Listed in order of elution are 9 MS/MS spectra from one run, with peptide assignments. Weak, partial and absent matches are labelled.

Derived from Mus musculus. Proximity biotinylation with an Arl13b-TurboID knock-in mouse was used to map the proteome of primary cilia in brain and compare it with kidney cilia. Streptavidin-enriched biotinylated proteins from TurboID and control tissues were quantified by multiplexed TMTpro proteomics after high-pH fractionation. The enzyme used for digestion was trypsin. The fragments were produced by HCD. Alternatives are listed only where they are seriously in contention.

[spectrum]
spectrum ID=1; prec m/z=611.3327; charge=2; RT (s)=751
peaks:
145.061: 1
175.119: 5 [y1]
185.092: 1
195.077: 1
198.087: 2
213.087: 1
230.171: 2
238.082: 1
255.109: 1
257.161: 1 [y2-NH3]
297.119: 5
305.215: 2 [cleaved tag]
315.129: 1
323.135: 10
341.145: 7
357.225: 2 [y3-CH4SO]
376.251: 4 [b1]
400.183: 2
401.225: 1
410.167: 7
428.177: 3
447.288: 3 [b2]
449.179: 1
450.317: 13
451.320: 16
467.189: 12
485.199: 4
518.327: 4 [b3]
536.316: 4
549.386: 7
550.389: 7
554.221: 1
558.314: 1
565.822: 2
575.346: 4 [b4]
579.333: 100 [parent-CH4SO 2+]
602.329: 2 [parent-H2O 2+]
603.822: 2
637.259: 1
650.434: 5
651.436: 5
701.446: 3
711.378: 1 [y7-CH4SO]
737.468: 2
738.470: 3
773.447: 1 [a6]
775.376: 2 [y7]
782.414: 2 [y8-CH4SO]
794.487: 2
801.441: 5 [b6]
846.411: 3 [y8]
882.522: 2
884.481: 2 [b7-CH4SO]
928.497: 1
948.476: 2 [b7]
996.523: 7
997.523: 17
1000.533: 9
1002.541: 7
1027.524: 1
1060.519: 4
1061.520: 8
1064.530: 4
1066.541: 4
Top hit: [TMTpro]-AAAGPEM[Oxidation]VR, 90%
Monoisotopic mass: 1220.6508 Da; Cleavages seen: 7 of 8; Neutral mass: 1220.651 Da

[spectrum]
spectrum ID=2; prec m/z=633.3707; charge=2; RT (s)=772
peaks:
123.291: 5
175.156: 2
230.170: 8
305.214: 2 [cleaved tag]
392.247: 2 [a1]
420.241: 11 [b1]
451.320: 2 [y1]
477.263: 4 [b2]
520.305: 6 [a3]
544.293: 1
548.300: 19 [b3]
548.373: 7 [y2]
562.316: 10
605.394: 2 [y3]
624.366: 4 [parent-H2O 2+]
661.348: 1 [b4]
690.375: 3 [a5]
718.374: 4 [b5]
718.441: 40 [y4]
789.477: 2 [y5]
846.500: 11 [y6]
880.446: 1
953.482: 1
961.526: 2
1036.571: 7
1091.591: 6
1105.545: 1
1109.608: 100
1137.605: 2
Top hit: [TMTpro]-DGAP[Oxidation]GPK[TMTpro], 45% / [TMTpro]-DGP[Oxidation]AGPK[TMTpro], 30%
Neutral mass: 1264.727 Da

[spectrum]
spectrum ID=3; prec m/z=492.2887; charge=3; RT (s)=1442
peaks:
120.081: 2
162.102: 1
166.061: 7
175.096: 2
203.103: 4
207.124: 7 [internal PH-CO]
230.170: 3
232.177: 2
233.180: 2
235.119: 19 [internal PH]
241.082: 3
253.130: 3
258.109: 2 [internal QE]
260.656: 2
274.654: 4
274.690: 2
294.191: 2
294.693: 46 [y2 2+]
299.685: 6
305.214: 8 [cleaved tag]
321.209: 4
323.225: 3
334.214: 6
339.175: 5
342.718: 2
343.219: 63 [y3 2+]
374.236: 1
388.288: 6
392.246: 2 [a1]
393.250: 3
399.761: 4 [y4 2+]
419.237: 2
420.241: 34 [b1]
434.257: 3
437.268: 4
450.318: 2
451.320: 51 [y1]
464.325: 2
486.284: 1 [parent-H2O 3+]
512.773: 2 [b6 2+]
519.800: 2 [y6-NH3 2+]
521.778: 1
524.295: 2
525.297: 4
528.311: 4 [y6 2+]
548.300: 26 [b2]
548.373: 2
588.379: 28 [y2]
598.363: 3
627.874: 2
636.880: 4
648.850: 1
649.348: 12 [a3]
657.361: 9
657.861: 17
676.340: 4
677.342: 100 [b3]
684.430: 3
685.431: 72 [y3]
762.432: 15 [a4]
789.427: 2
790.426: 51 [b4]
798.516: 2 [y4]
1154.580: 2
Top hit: [TMTpro]-N[Deamidated]QEIPHK[TMTpro], 99%
Monoisotopic mass: 1473.8437 Da; Cleavages seen: 6 of 6; Organism: Mus musculus; Neutral mass: 1473.844 Da

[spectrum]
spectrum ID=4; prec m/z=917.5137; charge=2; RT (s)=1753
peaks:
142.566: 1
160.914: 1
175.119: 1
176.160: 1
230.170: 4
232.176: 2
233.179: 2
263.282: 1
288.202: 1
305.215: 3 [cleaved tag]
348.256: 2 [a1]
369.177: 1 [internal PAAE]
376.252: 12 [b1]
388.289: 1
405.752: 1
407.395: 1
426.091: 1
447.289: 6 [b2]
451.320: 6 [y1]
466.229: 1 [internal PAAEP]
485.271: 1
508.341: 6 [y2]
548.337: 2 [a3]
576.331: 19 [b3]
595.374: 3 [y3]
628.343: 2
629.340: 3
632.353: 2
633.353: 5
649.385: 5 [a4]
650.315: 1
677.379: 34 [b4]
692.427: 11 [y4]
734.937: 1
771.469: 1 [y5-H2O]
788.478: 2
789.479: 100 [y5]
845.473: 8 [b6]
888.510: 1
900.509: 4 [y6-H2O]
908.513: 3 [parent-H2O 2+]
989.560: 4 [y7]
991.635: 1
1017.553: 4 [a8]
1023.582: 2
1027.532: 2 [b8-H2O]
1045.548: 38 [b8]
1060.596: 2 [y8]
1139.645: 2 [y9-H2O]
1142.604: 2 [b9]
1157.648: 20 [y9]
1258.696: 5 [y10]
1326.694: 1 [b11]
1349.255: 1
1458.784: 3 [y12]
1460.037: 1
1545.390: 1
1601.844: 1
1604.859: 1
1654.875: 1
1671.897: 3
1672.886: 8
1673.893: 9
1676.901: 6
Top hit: [TMTpro]-AAETPAAEPPSGK[TMTpro], 99%
Monoisotopic mass: 1833.0129 Da; Cleavages seen: 11 of 12; Organism: Mus musculus; Neutral mass: 1833.013 Da

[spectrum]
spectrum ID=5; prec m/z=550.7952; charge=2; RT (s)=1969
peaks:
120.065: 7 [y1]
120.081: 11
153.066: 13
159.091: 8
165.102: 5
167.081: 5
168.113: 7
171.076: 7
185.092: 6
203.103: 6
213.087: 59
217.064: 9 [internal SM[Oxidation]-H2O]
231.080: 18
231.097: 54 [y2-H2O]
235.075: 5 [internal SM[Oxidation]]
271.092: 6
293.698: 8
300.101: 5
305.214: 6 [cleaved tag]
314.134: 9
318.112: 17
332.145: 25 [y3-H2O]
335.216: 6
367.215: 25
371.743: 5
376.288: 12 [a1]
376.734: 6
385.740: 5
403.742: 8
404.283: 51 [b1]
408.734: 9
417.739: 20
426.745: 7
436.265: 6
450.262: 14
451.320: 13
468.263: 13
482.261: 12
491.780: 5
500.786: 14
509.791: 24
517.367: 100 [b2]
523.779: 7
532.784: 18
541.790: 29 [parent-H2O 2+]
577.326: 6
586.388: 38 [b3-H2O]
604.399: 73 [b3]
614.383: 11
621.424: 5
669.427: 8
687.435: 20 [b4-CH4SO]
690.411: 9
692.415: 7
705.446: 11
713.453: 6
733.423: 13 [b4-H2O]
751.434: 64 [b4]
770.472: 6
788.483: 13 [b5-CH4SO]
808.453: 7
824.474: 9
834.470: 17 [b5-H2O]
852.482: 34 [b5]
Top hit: [TMTpro]-VLSM[Oxidation]TET, 99%
Monoisotopic mass: 1099.5756 Da; Cleavages seen: 6 of 6; Neutral mass: 1099.576 Da

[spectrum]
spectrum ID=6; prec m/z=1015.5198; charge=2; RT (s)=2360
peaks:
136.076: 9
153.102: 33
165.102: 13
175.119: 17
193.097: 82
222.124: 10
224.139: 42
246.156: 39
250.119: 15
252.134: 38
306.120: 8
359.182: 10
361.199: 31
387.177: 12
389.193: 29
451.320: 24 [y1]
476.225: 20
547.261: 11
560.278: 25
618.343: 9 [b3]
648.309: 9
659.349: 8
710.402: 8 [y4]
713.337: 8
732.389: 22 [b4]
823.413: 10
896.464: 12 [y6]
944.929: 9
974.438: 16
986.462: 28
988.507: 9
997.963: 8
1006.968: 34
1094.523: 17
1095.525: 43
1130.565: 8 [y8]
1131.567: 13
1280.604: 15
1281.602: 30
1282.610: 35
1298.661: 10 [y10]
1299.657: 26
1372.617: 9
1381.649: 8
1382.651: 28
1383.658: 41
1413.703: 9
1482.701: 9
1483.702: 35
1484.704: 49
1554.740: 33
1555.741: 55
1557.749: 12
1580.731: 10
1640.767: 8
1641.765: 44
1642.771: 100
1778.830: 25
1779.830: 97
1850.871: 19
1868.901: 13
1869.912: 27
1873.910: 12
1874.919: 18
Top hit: [TMTpro]-PSENPASFGESGDK[TMTpro], 80%
Neutral mass: 2029.025 Da

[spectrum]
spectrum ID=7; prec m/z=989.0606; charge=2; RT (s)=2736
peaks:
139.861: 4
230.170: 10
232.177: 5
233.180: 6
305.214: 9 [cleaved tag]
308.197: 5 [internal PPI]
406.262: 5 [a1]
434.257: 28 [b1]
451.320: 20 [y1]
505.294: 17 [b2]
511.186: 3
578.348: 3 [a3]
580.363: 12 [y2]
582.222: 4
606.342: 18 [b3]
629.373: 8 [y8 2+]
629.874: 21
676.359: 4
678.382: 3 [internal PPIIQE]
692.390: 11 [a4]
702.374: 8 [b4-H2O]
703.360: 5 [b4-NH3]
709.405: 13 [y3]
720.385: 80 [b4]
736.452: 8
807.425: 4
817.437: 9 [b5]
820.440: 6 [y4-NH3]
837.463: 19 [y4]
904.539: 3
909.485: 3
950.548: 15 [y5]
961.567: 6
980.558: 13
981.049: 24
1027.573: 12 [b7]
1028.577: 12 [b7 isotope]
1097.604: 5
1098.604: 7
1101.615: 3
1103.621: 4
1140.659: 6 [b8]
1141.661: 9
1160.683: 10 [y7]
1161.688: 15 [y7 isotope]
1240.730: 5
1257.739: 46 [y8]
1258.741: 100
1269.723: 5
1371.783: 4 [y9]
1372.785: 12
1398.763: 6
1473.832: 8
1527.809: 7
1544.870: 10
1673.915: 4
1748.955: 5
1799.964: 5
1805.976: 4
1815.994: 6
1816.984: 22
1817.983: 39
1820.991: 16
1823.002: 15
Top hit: [TMTpro]-EATNPPIIQEEK[TMTpro], 99%
Monoisotopic mass: 1976.1076 Da; Cleavages seen: 10 of 11; Organism: Mus musculus; Neutral mass: 1976.107 Da

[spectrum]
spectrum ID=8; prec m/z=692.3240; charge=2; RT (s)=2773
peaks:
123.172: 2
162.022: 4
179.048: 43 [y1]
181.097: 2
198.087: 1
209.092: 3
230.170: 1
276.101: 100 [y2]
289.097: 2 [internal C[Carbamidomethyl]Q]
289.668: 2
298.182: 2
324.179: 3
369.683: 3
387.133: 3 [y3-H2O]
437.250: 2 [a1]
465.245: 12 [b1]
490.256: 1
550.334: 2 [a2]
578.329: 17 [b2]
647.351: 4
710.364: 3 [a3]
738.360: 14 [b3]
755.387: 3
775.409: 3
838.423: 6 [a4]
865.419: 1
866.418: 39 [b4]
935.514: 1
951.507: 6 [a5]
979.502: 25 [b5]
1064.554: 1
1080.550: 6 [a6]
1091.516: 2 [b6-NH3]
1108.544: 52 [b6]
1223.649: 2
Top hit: [TMTpro]-C[Carbamidomethyl]LC[Carbamidomethyl]QIEPC[Carbamidomethyl], 99%
Monoisotopic mass: 1382.6317 Da; Cleavages seen: 7 of 7; Organism: Mus musculus; Neutral mass: 1382.633 Da

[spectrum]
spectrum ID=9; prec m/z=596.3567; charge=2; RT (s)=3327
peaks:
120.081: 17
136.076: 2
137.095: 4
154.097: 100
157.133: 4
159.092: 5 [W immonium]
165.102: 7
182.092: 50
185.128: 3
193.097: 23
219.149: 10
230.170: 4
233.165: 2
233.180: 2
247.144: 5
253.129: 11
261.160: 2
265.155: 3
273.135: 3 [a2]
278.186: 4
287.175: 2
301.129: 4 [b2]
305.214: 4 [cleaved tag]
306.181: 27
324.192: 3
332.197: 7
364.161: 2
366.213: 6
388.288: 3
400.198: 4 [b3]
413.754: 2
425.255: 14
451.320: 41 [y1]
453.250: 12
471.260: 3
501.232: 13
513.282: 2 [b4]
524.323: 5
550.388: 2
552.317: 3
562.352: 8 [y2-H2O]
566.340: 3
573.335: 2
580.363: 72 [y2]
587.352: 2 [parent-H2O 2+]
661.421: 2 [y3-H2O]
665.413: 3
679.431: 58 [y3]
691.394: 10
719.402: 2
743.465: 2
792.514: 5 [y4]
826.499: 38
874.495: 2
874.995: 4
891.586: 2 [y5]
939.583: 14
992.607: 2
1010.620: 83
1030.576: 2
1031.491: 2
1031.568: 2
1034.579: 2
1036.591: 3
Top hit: NWVLVEK[TMTpro], 98%
Monoisotopic mass: 1190.6984 Da; Cleavages seen: 5 of 6; Organism: Mus musculus; Neutral mass: 1190.699 Da